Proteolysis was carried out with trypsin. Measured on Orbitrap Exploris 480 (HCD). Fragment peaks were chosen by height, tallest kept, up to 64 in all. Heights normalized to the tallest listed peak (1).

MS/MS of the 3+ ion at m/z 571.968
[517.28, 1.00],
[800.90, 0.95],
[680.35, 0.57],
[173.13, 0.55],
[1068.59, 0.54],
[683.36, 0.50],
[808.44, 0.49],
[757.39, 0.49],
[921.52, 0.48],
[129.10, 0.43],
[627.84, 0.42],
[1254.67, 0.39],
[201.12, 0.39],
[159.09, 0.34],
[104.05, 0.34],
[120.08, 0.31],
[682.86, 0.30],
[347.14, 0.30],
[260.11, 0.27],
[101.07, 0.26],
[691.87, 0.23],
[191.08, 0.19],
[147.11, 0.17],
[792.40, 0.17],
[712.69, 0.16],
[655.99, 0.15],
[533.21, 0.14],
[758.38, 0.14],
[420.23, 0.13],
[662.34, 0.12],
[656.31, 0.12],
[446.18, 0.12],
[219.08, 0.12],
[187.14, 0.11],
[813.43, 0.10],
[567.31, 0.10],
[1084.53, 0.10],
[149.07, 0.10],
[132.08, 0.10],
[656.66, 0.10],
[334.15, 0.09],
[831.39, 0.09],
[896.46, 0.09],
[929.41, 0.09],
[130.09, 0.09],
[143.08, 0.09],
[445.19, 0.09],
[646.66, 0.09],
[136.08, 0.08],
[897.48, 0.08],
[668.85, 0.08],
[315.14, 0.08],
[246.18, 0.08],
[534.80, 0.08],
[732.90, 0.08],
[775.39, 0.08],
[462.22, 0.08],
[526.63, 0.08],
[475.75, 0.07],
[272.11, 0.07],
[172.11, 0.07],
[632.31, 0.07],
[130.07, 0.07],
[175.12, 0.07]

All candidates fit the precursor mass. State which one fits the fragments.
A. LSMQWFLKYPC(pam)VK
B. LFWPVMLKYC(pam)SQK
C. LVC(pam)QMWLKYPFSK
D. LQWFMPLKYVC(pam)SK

The answer is A, LSMQWFLKYPC(pam)VK.

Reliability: 90%
Assignments:
147.11 y1 +K
246.18 y2 +V
420.23 y3 +C(pam)
517.28 y4 +P
680.35 y5 +Y
808.44 y6 +K
921.52 y7 +L
1068.59 y8 +F
534.80 y8^2
1254.67 y9 +W
627.84 y9^2
691.87 y10^2 +Q
757.39 y11^2 +M
800.90 y12^2 +S
201.12 b2 +LS
129.10 y1-H2O
130.09 y1-NH3
683.36 y10-NH3^2
775.39 b12-H2O^2
173.13 a2
191.08 int SM-CO
219.08 int SM
260.11 int MQ
272.11 int PC(pam)
315.14 int QW
334.15 int WF
347.14 int SMQ
446.18 int MQW
462.22 int QWF
101.07 immonium Q
104.05 immonium M
120.08 immonium F
136.08 immonium Y
159.09 immonium W